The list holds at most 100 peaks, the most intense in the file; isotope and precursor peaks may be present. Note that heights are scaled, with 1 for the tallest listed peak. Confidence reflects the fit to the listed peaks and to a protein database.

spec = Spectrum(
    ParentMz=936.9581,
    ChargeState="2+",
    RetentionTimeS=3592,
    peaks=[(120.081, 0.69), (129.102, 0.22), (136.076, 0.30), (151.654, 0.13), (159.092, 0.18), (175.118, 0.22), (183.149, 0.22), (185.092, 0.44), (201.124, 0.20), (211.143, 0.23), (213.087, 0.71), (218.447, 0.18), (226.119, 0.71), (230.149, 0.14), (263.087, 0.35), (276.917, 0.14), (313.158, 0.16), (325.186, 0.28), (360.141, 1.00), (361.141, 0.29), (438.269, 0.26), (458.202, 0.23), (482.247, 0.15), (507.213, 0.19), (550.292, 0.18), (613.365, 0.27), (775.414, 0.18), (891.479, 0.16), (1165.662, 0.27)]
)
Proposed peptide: GPAPLNLEVPQYSFPDE
Estimated probability: 75%
Measured neutral mass: 1871.902 Da
Interpreted peaks: 120.081 immonium F, 136.076 immonium Y, 183.149 int. PL-28, 185.092 int. PD-28, 211.143 int. PL, 213.087 int. PD, 226.119 b3, 263.087 y2, 325.186 int. PLN, 360.141 y3, 361.141 y3 M+1, 438.269 int. PLNL, 507.213 y4, 550.292 b6, 891.479 b9

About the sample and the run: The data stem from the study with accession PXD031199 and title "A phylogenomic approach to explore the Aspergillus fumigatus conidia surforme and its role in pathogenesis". Trypsin shaving of the conidial surface of four Aspergillus species (A. fumigatus, A. fischeri, A. oerlinghausenensis, A. lentulus) in resting and swollen (4 h germinated) conidia. The aim is to find surface proteins unique to A. fumigatus. Three biological replicates per species. Sample conditions: material: conidial surface peptides (trypsin shaving); medium: potato dextrose agar. Protein cleavage by trypsin. Note that the instrument was Q Exactive HF.